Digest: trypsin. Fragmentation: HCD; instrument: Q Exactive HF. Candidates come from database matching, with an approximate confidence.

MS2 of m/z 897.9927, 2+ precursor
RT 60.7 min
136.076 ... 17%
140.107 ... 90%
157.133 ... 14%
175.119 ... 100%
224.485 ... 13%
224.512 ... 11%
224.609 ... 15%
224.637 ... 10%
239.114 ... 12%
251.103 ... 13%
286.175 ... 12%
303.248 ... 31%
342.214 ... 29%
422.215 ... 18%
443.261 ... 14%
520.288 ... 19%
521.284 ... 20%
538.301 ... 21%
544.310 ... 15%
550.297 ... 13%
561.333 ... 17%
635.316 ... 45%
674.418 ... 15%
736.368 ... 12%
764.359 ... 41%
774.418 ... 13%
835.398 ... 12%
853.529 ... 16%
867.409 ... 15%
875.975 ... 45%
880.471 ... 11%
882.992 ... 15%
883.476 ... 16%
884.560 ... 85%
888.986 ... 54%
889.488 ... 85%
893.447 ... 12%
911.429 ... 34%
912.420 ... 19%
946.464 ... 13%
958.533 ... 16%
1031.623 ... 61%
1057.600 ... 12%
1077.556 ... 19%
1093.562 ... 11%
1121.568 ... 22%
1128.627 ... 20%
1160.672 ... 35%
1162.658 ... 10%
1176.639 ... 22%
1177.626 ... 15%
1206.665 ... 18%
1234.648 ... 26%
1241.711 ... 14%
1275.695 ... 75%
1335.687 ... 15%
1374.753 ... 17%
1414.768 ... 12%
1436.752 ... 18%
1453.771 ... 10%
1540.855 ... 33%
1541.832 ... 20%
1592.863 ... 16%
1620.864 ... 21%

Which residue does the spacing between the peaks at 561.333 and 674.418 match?
Gap: 113.085 | Match: leucine or isoleucine (L/I) | Residue mass: 113.084

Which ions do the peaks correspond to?
* 136.076 = imm(Y)
* 175.119 = y(1)
* 251.103 = b(2)
* 286.175 = internal-TK[Propionyl]
* 342.214 = y(2)-NH3
* 443.261 = y(3)-NH3
* 520.288 = b(4)
* 544.310 = y(4)-NH3
* 561.333 = y(4)
* 635.316 = b(5)
* 674.418 = y(5)
* 736.368 = a(6)
* 764.359 = b(6)
* 884.560 = y(7)
* 888.986 = precursor-H2O^2
* 889.488 = precursor-NH3^2
* 911.429 = b(7)
* 1031.623 = y(8)
* 1093.562 = a(9)
* 1121.568 = b(9)
* 1160.672 = y(9)
* 1234.648 = b(10)
* 1275.695 = y(10)
* 1335.687 = b(11)
* 1414.768 = y(11)-NH3
* 1436.752 = b(12)
* 1592.863 = a(13)
* 1620.864 = b(13)

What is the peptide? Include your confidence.
YSLRDEFPLLTTK[Propionyl]R
Certainty: 0.90
Other candidates: none in contention

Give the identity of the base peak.
The annotation at m/z 175.119 is y(1), which stands for the last residue (R), charge 1+.

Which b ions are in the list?
b2, b4, b5, b6, b7, b9, b10, b11, b12 and b13.

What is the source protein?
Thymidylate synthase (TYMS, P04818), residues 65 to 78.

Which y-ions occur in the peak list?
y1, y4, y5, y7, y8, y9 and y10.